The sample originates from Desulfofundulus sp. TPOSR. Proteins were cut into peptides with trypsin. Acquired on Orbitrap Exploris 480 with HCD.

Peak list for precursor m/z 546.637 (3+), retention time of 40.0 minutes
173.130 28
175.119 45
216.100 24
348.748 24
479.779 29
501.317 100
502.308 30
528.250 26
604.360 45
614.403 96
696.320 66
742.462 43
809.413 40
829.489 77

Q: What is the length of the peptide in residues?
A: It has 15 residues.

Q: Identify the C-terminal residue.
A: R = arginine.

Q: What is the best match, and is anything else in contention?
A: LSDDPPALSQLLNVR (99%)

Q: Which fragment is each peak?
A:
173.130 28 a2
175.119 45 y1
216.100 24 int. SQ
348.748 24 none
479.779 29 none
501.317 100 y4
502.308 30 none
528.250 26 none
604.360 45 y11²⁺
614.403 96 y5
696.320 66 b7
742.462 43 y6
809.413 40 b8
829.489 77 y7